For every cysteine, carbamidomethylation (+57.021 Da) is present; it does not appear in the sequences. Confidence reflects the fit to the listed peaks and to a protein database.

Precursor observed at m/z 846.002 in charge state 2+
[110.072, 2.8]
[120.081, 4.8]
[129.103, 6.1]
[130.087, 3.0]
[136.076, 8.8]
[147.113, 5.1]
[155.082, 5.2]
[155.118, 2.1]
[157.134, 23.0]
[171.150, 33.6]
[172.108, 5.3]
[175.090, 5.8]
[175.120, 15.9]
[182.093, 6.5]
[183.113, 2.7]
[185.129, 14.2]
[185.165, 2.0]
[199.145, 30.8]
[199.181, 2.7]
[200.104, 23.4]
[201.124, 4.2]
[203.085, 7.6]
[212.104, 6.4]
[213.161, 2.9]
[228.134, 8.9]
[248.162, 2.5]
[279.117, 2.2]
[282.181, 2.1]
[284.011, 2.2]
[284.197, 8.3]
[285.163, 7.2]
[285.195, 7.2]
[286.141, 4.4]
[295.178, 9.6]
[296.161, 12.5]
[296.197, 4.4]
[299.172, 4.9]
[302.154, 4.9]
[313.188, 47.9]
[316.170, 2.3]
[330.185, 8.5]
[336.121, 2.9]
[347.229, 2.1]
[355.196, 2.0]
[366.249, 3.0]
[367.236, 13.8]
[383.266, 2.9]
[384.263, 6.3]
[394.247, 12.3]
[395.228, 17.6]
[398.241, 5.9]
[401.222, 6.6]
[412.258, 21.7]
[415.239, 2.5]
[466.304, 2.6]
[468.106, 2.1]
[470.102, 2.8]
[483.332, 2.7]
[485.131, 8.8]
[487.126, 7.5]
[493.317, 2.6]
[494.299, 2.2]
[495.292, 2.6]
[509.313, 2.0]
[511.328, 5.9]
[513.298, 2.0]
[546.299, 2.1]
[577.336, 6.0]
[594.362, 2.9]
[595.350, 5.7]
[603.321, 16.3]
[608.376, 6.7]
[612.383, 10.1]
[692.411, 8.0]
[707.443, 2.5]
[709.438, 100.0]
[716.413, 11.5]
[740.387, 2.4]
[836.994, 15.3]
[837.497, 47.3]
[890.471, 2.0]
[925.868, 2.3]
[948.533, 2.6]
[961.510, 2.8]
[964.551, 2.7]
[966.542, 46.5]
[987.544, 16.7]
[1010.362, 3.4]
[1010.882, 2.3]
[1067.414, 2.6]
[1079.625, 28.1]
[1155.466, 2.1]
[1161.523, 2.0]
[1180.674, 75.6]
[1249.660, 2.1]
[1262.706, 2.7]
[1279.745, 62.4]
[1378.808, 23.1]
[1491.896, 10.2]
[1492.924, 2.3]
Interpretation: QALVVTLEQPPNLLR
Est. probability: 0.99
Modifications: none; Formula: C76H131N21O22; Calculated mass: 1689.9778 Da; Intensity explained: 75%; Cleavages seen: 9 of 14; Source protein: Eukaryotic translation initiation factor 4 gamma 1 (EIF4G1, Q04637); Protein's organism: Homo sapiens; Precursor neutral mass: 1689.989 Da
Marked peaks: 157.13 -> internal AL-CO, 171.15 -> internal VV-CO, 172.11 -> a2, 175.12 -> y1, 182.09 -> b2-H2O, 183.11 -> internal VT-H2O, 185.13 -> internal AL, 185.17 -> internal LV-CO, 199.15 -> internal VV, 200.10 -> b2, 201.12 -> internal VT, 212.10 -> internal PN, 213.16 -> internal LV, 228.13 -> internal NL, 284.20 -> internal ALV, 285.20 -> a3, 295.18 -> b3-H2O, 296.16 -> b3-NH3, 313.19 -> b3, 383.27 -> internal ALVV, 384.26 -> y3-NH3, 394.25 -> b4-H2O, 395.23 -> b4-NH3, 412.26 -> b4, 483.33 -> a5, 493.32 -> b5-H2O, 494.30 -> b5-NH3, 511.33 -> b5, 594.36 -> b6-H2O, 595.35 -> b6-NH3, 692.41 -> y6-NH3, 707.44 -> b7-H2O, 709.44 -> y6, 836.99 -> p-H2O++, 837.50 -> y7, 948.53 -> y8-H2O, 964.55 -> b9-H2O, 966.54 -> y8, 1079.63 -> b10, 1180.67 -> y10, 1262.71 -> y11-NH3, 1279.75 -> y11, 1378.81 -> y12, 1491.90 -> y13

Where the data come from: Sample from Homo sapiens. Fragmented using HCD.